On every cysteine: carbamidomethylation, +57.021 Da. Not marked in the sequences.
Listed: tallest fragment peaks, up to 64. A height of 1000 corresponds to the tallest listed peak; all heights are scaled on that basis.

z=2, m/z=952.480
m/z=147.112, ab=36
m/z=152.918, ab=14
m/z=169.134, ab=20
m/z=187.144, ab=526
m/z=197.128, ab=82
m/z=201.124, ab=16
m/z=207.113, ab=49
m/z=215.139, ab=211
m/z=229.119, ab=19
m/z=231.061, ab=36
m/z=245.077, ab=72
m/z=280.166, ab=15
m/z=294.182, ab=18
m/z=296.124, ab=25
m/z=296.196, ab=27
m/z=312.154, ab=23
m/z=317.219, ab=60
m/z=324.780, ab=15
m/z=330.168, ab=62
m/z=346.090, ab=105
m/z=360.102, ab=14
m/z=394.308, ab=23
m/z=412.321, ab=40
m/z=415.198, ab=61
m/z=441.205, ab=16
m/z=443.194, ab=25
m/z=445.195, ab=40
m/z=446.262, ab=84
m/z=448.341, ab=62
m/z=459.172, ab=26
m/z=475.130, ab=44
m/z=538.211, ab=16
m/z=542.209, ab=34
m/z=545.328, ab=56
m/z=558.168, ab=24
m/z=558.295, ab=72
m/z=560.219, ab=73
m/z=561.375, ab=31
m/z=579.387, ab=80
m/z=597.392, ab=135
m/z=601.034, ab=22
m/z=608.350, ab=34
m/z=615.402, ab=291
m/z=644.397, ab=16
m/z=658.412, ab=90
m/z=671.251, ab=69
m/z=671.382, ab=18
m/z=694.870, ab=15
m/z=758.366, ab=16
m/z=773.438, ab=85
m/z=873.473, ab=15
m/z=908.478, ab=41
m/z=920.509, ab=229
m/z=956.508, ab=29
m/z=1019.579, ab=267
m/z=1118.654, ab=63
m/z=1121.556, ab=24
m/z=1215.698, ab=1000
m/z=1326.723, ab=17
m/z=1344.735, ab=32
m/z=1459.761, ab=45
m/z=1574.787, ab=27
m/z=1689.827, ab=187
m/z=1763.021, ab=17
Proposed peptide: TLDDDEPVVFDIVEGLK
Confidence in the match: almost certain
PTMs: none
Theoretical neutral mass: 1902.9462 Da
Intensity explained: 77%
From protein: CSD domain-containing protein (cey-4, G5EDV3)
Species: Caenorhabditis elegans
Measured neutral mass: 1902.945 Da
Order not shown by the fragments: T1-L2, G15-L16
Fragment assignments:
147.112,y1
187.144,a2
197.128,b2-H2O
201.124,int. LD-CO
215.139,b2
229.119,int. LD
231.061,int. DD
245.077,int. DE
296.196,int. PVV
312.154,b3-H2O
317.219,y3
330.168,b3
346.090,int. DDD
360.102,int. DDE
445.195,b4
446.262,y4
459.172,int. LDDD
475.130,int. DDDE
542.209,b5-H2O
545.328,y5
558.295,int. PVVFD
560.219,b5
608.350,y11^2+
658.412,y6
671.251,b6-H2O
773.438,y7
920.509,y8
1019.579,y9
1118.654,y10
1215.698,y11
1326.723,y12-H2O
1344.735,y12
1459.761,y13
1574.787,y14
1689.827,y15

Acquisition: The analysed material came from Caenorhabditis elegans. The sample: material: whole worm lysate, RNA bait pulldown; time: gravid adult; medium: NGM plates with E. coli HB101. The peptides result from digestion with trypsin. Run on Q Exactive. The peak lists were processed by MaxQuant, which moves fragments of known charge to their 1+ m/z.